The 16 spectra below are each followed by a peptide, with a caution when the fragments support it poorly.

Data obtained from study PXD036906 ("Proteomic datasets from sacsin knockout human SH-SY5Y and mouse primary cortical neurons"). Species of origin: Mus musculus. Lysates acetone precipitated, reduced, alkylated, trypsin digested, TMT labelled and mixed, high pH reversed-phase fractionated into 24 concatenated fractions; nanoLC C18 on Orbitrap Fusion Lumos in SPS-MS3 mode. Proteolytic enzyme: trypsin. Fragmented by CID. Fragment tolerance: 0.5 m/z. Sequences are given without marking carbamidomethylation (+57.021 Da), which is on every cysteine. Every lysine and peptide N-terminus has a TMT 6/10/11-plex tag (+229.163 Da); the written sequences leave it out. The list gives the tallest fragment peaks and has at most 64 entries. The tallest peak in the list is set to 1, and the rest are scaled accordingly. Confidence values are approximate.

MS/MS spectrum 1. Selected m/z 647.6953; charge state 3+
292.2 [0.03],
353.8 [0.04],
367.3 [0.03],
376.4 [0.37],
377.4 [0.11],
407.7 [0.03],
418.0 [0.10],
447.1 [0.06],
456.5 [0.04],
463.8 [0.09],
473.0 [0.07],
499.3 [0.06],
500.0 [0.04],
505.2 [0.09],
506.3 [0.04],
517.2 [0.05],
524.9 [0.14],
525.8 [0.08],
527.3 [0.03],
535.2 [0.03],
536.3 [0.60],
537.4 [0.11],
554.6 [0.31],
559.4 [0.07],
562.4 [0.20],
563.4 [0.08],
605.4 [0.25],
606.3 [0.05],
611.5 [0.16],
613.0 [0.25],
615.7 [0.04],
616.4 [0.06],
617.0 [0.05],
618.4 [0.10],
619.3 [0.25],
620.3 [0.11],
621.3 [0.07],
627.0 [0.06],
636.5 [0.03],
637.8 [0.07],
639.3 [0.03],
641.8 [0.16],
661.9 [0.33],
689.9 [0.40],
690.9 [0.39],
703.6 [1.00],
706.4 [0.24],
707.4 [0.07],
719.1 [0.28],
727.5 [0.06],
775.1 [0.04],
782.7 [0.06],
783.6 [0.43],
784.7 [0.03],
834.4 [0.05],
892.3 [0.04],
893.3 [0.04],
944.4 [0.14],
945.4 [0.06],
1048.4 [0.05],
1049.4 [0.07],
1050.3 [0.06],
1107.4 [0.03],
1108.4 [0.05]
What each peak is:
376.4,y1
377.4,y1+i
418.0,y5^2
456.5,b2
463.8,b7-18^2
527.3,b3
536.3,y2
537.4,y2+i
554.6,b8^2
618.4,b9^2
641.8,parent-18^3
703.6,b11^2
706.4,y4
707.4,y4+i
783.6,b12^2
834.4,y5
944.4,b7
945.4,b7+i
Potential peptides:
1) LIACGSLYQGICK 99%
Measured neutral mass: 1940.064 Da

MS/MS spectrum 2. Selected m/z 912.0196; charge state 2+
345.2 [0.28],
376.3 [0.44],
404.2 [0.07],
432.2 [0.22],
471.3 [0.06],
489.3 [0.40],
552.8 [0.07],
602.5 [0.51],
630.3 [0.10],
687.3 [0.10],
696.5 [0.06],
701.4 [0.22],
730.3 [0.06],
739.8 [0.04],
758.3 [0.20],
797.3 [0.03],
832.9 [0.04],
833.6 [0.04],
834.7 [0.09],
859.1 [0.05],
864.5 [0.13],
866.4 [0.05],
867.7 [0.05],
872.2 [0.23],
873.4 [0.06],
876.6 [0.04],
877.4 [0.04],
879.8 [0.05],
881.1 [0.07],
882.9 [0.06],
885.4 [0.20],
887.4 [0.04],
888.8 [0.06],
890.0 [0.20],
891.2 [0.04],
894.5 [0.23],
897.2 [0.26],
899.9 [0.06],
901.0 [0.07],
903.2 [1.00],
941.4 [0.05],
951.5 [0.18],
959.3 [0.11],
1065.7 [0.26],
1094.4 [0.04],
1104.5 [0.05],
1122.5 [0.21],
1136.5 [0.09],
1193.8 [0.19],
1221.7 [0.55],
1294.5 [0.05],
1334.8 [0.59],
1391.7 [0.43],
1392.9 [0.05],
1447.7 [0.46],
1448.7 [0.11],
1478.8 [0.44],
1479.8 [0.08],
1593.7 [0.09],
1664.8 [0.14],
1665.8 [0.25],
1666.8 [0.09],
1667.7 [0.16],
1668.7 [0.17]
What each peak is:
345.2,b1
376.3,y1
404.2,a2
432.2,b2
471.3,y2-18
489.3,y2
602.5,y3
630.3,b4
687.3,b5
696.5,y11^2
701.4,y4
730.3,a6
739.8,y12^2
758.3,b6
864.5,y5
872.2,b7
873.4,b7+i
903.2,parent-18^2
941.4,b8-18
951.5,y6
959.3,b8
1065.7,y7
1104.5,b9-18
1122.5,b9
1136.5,y8
1193.8,y9
1221.7,b10
1334.8,b11
1391.7,y11
1392.9,y11+i
1447.7,b12
1448.7,b12+i
1478.8,y12
1479.8,y12+i
Potential peptides:
1) DSPTGANSYVIIK 99%
Measured neutral mass: 1822.025 Da

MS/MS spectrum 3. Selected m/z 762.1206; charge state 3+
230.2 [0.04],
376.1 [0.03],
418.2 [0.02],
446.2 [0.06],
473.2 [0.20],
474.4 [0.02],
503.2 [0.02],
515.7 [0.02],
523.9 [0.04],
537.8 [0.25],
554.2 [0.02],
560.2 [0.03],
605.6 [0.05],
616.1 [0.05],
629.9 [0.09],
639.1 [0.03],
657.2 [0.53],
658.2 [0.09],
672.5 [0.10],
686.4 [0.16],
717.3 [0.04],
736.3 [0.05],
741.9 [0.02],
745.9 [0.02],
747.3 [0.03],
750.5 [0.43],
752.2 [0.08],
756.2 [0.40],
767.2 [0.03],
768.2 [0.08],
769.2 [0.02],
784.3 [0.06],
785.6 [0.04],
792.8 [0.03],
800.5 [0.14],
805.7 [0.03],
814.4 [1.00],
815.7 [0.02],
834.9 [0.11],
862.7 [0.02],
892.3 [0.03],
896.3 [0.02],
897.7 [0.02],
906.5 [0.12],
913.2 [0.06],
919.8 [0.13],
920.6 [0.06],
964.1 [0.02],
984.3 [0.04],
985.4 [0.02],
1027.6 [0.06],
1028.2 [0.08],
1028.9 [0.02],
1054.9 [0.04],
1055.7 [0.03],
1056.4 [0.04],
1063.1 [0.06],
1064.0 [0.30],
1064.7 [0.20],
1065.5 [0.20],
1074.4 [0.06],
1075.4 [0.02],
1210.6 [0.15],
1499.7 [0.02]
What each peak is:
376.1,y1
418.2,a2
446.2,b2
473.2,y2
474.4,y2+i
503.2,b3
537.8,b6^2
560.2,y3
605.6,y9^2
629.9,b8^2
657.2,y4
658.2,y4+i
686.4,b9^2
717.3,b5
750.5,b10^2
756.2,parent-18^3
784.3,y10^2
814.4,b11^2
834.9,y11^2
906.5,b13^2
919.8,y13^2
1210.6,y9
Potential peptides:
1) SEGITKPSLQQPSPK 99%
Measured neutral mass: 2283.340 Da

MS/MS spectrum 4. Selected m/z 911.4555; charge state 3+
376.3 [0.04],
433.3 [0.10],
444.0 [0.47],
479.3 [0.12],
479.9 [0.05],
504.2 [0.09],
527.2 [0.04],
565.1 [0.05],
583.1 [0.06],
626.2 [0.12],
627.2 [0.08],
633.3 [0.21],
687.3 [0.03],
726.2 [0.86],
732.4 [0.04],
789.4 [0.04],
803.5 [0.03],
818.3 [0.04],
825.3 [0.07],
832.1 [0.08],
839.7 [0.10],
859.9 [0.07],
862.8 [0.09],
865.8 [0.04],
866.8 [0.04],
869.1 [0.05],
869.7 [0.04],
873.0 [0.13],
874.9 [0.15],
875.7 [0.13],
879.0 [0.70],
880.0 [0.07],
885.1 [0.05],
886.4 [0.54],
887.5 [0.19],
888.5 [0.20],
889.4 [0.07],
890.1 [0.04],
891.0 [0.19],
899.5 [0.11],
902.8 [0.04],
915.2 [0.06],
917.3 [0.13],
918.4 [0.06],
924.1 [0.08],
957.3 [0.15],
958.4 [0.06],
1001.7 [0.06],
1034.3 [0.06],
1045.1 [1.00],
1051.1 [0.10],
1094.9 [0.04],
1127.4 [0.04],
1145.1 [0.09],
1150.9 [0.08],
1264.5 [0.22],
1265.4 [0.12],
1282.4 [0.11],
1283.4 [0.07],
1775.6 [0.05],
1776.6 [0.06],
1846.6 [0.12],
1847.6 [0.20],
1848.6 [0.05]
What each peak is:
376.3,y1
433.3,y2
444.0,y7^2
479.3,y8^2
504.2,y3
633.3,y4
726.2,y13^2
732.4,y5
789.4,y6
803.5,b14^2
818.3,b7
832.1,b15^2
839.7,b16-98^2
874.9,b17-98^2
879.0,parent-98^3
886.4,y7
887.5,y7+i
888.5,b16^2
899.5,y16-18^2 or b8-18
917.3,b8
918.4,b8+i
924.1,b17^2
957.3,y8
958.4,y8+i
1127.4,y10
1264.5,b11-18
1265.4,b11-18+i
1282.4,b11
1283.4,b11+i
1775.6,b16
1776.6,b16+i
1846.6,b17
Potential peptides:
1) SQGGGDSVS(ph)PTPPEGLAPGVEAGK 95%
Measured neutral mass: 2731.345 Da

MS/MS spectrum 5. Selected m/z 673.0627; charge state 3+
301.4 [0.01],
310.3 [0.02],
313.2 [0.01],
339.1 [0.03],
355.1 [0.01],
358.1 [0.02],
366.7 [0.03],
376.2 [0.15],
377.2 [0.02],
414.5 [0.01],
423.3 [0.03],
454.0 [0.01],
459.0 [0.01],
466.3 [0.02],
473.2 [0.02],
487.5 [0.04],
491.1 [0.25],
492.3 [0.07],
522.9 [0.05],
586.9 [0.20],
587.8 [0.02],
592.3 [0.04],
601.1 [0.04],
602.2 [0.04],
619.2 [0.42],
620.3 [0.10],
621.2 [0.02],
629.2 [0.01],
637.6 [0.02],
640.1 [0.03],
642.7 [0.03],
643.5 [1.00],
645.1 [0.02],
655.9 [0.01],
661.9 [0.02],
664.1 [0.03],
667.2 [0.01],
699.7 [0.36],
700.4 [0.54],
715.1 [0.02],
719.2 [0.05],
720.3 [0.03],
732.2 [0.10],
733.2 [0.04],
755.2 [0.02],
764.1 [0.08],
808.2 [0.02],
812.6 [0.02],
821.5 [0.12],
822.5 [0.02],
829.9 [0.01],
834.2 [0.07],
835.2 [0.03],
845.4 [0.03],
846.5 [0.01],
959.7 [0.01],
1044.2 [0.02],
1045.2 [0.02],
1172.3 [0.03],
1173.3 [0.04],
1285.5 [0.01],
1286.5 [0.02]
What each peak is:
310.3,y3^2
366.7,y4^2
376.2,y1
377.2,y1+i
423.3,y5^2
466.3,b6^2
487.5,y6^2
491.1,y2
492.3,y2+i
522.9,b7^2
586.9,b8^2
592.3,y8^2
601.1,y3-18
619.2,y3
620.3,y3+i
643.5,b9^2
700.4,b10^2
719.2,b4
720.3,b4+i
732.2,y4
733.2,y4+i
764.1,b11^2
821.5,b12^2 or y12-18^2
834.2,b5
835.2,b5+i
845.4,y5
846.5,y5+i
1172.3,b8
Potential peptides:
1) QTFIDPLQLLQDK 99%
Measured neutral mass: 2016.166 Da

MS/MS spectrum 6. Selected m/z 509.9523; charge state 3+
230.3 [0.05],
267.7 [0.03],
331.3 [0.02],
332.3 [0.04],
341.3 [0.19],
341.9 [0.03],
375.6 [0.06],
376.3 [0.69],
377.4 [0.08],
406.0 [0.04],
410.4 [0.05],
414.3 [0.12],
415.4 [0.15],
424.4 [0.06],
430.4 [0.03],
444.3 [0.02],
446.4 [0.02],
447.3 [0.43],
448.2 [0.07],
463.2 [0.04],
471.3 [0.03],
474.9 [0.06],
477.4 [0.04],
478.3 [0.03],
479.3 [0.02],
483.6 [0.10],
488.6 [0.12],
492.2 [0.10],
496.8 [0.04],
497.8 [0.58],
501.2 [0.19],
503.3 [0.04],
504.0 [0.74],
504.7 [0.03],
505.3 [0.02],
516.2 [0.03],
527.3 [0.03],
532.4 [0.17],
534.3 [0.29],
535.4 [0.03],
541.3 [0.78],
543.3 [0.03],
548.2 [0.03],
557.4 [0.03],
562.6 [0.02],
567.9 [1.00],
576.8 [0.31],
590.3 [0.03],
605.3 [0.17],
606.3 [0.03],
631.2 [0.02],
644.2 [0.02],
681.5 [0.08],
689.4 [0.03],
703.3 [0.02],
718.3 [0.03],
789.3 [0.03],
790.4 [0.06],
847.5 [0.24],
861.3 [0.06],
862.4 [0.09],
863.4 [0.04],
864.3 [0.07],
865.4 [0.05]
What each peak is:
341.3,y4^2
376.3,y1
377.4,y1+i
415.4,b6-18^2
447.3,y2
448.2,y2+i
497.8,b7^2
504.0,parent-18^3
527.3,b3-17
532.4,b8-18^2
534.3,y3
535.4,y3+i
541.3,b8^2
567.9,b9-18^2
576.8,b9^2
681.5,y4
718.3,b5
847.5,b6
Potential peptides:
1) ISNSSEFSAK 99%
Measured neutral mass: 1526.835 Da

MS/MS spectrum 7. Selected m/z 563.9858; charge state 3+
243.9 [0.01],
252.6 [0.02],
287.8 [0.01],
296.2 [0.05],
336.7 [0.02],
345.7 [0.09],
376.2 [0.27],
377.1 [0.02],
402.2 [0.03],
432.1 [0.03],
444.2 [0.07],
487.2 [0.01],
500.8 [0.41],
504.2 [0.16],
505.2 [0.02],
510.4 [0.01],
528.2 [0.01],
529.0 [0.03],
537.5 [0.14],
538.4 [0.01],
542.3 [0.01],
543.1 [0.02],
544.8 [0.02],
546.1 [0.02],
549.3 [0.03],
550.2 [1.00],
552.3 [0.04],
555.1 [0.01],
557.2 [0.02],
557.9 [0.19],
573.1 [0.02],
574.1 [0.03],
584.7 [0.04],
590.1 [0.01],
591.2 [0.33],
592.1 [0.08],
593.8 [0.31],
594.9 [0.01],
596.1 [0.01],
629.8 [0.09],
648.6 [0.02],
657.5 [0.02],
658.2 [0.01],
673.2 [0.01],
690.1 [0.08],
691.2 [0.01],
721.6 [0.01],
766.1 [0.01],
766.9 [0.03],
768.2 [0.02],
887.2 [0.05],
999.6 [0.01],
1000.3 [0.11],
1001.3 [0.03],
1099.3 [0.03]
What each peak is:
252.6,y2^2
296.2,y3^2
345.7,y4^2
376.2,y1
377.1,y1+i
402.2,y5^2
444.2,b6^2
500.8,b7^2
504.2,y2
505.2,y2+i
550.2,b8^2
552.3,y8^2
557.9,parent-18^3
574.1,y3-17
584.7,b9-18^2
591.2,y3
592.1,y3+i
593.8,b9^2
657.5,b10^2
690.1,y4
691.2,y4+i
887.2,b6
1000.3,b7
1001.3,b7+i
1099.3,b8
Potential peptides:
1) DEINDALVSQK 99%
Measured neutral mass: 1688.936 Da

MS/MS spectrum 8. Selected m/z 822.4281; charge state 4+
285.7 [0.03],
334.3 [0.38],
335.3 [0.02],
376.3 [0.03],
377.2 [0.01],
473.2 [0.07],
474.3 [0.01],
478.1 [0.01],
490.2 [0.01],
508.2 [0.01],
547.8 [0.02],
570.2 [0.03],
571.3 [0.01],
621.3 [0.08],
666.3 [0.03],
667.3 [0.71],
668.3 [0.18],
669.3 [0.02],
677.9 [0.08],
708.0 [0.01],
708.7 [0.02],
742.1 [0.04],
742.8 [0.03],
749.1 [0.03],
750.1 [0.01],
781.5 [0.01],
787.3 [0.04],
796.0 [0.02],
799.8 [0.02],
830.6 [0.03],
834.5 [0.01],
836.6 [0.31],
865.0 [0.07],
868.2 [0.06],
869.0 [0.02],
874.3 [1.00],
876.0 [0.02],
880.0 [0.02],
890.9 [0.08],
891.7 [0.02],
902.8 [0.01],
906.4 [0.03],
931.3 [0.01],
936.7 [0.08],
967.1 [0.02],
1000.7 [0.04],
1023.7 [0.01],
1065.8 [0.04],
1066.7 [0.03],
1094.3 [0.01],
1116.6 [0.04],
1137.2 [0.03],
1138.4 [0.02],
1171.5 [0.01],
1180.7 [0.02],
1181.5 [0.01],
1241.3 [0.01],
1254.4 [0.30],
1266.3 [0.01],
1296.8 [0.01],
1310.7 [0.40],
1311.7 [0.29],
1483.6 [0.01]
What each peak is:
285.7,y3^2
334.3,y4^2
376.3,y1
473.2,y2
474.3,y2+i
570.2,y3
571.3,y3+i
621.3,b8^2
667.3,y4
668.3,y4+i
1000.7,b14^2
1065.8,b15^2
1116.6,b16^2
1180.7,b17^2
1254.4,b18^2
1310.7,b19^2
Potential peptides:
1) TFPVQEYFLEDCIQMTQFIPPPK 99%
Measured neutral mass: 3285.683 Da

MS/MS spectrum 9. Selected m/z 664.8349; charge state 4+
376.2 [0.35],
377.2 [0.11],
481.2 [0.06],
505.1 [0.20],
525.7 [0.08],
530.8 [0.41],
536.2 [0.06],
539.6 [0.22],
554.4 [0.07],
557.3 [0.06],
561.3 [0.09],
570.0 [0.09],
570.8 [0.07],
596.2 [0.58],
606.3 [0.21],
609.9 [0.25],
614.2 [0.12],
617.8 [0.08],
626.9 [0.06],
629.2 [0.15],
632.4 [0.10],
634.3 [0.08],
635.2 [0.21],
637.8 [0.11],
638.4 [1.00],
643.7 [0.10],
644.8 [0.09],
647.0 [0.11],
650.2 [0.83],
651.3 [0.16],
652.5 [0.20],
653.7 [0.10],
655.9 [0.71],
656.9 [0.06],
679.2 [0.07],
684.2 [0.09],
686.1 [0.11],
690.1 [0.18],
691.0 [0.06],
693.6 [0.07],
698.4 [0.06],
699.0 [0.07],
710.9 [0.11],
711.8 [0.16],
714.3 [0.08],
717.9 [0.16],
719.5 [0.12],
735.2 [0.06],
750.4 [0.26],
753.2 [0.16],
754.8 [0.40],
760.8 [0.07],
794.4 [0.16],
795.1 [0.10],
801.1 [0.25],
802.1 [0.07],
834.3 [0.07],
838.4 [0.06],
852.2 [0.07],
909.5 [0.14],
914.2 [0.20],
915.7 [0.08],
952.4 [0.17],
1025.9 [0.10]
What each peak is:
376.2,y1
377.2,y1+i
505.1,y2
606.3,y3
626.9,y9^2
650.2,b10-18^2
693.6,b11-18^2
735.2,y4-18
750.4,b12-18^2
753.2,y4
795.1,b13^2
834.3,y5-18
838.4,b14^2
852.2,y5
952.4,b16^2
1025.9,b17^2
Potential peptides:
1) QDGCPESQSVSLASEVFTEK 90%
Measured neutral mass: 2655.310 Da

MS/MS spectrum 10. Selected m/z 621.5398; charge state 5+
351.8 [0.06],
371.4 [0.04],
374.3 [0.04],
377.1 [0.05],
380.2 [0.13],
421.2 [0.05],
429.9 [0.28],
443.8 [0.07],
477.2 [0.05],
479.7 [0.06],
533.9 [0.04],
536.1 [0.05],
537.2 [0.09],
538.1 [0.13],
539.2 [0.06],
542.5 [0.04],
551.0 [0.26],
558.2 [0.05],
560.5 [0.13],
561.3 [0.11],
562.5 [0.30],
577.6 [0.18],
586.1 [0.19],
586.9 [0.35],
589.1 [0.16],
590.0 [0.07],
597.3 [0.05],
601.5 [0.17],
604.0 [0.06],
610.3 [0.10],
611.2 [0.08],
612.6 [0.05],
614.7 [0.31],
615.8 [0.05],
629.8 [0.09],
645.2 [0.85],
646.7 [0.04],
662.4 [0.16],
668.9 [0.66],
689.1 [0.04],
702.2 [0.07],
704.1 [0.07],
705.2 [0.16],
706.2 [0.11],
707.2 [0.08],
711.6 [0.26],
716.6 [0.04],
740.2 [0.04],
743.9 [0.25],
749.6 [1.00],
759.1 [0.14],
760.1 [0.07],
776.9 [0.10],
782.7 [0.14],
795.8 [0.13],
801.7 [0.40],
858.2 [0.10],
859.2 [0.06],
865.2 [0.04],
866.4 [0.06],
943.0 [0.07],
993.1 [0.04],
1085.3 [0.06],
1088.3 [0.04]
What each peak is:
380.2,b6^2
589.1,b4
590.0,b4+i
610.3,y9^2
614.7,b11^2
645.2,y16^3
668.9,y17^3
702.2,b5
711.6,y18^3
749.6,y19^3
759.1,b6
760.1,b6+i
801.7,y21^3
858.2,b7
859.2,b7+i
943.0,b17^2
Potential peptides:
1) GSTNLGVNQAGFTLHSAVYAARPDAK 99%
Measured neutral mass: 3102.663 Da

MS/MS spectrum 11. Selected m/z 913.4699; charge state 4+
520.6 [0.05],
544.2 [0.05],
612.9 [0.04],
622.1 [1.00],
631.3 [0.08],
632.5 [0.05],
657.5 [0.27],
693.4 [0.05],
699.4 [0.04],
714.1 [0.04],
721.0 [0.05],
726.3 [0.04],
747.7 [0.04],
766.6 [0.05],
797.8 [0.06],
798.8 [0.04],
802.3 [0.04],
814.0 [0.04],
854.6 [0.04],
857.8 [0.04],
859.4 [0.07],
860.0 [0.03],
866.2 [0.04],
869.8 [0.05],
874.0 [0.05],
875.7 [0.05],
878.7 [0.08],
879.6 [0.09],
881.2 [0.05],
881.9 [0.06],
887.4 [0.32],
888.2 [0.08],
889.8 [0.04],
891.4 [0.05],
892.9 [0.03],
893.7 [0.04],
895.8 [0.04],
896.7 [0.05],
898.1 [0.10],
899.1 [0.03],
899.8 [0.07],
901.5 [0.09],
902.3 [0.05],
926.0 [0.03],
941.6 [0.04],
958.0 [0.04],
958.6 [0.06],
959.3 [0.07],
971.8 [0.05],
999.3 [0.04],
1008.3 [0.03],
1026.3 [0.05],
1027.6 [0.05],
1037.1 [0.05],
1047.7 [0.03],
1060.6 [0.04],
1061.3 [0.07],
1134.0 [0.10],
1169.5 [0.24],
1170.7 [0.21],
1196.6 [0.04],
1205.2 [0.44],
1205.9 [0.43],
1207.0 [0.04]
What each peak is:
622.1,y11^2
631.3,y4
657.5,y12^2
1134.0,b20^2
1169.5,b21^2
1205.2,b22^2
Potential peptides:
1) GASPVPESSLTADLLS(ph)VDAFAAPSPASTASPAK 20%
2) GASPVPESS(ph)LTADLLSVDAFAAPSPASTASPAK 10%
3) GAS(ph)PVPESSLTADLLSVDAFAAPSPASTASPAK 10%
4) GASPVPES(ph)SLTADLLSVDAFAAPSPASTASPAK 10%
5) something else 50%
The peaks do not settle the modification site.
Measured neutral mass: 3649.850 Da

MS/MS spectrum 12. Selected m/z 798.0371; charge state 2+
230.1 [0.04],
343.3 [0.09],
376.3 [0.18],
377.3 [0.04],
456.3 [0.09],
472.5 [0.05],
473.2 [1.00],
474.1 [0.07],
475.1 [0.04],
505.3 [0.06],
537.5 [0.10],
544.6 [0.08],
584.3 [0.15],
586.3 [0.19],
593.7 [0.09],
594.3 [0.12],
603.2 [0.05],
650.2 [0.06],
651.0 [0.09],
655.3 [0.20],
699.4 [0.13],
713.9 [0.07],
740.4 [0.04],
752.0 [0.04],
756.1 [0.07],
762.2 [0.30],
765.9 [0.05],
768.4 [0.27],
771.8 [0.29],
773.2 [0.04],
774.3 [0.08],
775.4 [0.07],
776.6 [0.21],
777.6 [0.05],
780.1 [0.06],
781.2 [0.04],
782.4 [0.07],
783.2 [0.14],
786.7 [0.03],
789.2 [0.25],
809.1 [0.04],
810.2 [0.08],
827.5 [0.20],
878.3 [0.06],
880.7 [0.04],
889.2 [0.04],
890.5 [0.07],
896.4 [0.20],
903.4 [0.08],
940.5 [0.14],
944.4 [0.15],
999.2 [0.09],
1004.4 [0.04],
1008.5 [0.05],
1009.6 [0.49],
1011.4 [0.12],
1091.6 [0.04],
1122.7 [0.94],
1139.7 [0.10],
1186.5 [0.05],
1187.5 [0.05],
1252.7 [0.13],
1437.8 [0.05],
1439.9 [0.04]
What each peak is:
343.3,b1
376.3,y1
377.3,y1+i
456.3,b2
473.2,y2
474.1,y2+i
584.3,b3
586.3,y3
655.3,b4
699.4,y4
740.4,a5
768.4,b5
789.2,parent-18^2
827.5,y5
896.4,b6
940.5,y6
1009.6,b7
1011.4,y7
1122.7,b8
1139.7,y8
1252.7,y9
Potential peptides:
1) ILQAIQLLPK 99%
Measured neutral mass: 1594.060 Da

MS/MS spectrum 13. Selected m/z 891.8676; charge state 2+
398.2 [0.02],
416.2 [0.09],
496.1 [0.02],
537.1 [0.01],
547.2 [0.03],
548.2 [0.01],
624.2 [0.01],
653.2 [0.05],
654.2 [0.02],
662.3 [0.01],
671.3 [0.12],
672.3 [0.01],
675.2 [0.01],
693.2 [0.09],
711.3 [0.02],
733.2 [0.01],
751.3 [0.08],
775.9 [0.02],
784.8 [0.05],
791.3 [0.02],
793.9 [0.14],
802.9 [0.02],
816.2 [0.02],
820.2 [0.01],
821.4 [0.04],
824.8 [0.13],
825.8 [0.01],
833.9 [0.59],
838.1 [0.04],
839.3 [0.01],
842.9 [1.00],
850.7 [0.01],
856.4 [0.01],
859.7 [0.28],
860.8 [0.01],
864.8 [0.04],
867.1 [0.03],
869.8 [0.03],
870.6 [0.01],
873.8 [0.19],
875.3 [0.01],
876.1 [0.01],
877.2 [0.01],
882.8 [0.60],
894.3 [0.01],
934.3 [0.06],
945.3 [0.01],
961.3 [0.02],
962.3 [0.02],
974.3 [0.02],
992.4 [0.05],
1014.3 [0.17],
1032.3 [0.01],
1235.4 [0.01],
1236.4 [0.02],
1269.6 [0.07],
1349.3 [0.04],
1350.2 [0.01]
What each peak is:
416.2,y4
653.2,y7-98
693.2,b5-98
751.3,y7
821.4,y8-17
838.1,y8
839.3,y8+i
842.9,parent-98^2
882.8,parent-18^2
934.3,b8-98
974.3,y10-18
992.4,y10
1014.3,b8-18
1269.6,b11-98
1349.3,b11-18
1350.2,b11-18+i
Potential peptides:
1) SGYSS(ph)PGSPGT(ph)PGSR 85%
2) SGYSS(ph)PGS(ph)PGTPGSR 5%
The peaks do not settle the modification site.
Measured neutral mass: 1781.721 Da

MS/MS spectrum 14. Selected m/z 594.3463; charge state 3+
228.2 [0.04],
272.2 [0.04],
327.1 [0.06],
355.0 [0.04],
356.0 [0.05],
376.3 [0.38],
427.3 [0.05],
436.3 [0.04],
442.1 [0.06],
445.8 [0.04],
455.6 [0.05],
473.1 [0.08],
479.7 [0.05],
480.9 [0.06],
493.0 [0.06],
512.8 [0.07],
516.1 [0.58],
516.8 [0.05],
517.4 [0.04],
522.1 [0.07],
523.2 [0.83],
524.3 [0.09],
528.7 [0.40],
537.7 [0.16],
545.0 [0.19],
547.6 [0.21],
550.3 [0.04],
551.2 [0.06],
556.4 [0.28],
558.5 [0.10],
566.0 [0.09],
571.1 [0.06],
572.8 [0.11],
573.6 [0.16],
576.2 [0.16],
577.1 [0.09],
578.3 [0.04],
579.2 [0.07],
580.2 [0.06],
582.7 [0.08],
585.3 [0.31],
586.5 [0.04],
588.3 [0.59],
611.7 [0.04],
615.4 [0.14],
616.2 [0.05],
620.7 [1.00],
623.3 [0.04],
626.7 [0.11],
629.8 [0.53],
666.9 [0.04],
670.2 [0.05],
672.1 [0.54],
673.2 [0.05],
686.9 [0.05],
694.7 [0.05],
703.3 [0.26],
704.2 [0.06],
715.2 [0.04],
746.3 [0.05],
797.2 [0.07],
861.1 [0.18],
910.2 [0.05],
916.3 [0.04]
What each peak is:
376.3,y1
436.3,y5^2
523.2,y2
524.3,y2+i
547.6,b8-18^2
556.4,b8^2
588.3,parent-18^3
620.7,b9-18^2
629.8,b9^2
Potential peptides:
1) EDLPIINSFFK 95%
Measured neutral mass: 1780.017 Da

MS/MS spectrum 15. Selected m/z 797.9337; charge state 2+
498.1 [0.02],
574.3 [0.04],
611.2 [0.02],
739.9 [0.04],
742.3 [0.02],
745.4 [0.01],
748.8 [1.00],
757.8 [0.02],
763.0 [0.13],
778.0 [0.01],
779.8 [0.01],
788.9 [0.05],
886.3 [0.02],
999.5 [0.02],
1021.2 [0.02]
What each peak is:
498.1,b3-98
574.3,y3
611.2,b4-98
742.3,y5
748.8,parent-98^2
788.9,parent-18^2
886.3,y7
999.5,y8
Potential peptides:
1) QAS(ph)ISGPAPTK 90%
Measured neutral mass: 1593.853 Da

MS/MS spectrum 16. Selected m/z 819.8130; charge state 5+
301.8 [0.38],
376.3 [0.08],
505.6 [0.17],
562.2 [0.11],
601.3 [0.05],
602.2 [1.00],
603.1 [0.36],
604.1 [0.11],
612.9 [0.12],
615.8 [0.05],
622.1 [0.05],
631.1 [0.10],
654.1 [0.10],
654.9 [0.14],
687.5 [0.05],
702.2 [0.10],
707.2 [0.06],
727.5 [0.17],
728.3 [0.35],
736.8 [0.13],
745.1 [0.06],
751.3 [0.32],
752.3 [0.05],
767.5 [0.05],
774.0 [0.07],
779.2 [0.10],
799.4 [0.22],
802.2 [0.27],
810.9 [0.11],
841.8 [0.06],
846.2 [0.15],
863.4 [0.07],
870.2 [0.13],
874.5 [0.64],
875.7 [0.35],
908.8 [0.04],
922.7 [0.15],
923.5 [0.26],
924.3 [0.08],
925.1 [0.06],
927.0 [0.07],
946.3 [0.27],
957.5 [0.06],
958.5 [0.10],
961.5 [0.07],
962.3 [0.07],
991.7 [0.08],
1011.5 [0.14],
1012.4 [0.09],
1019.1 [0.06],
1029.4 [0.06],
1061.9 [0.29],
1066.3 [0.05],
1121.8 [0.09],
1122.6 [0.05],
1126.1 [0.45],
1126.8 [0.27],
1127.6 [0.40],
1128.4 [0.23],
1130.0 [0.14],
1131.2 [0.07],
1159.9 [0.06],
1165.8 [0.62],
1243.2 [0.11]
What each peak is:
301.8,y3^2
376.3,y1
602.2,y3
603.1,y3+i
631.1,y9^2
687.5,y10^2
863.4,b13^2
874.5,y13^2
961.5,b15^2
991.7,y24^3
1029.4,y25^3
1061.9,b17^2
1126.1,b18^2
1165.8,b19-18^2
Potential peptides:
1) CSEGSFLLTTFPRPVTVEPMDQLDDEEGLPEK 99%
Measured neutral mass: 4094.029 Da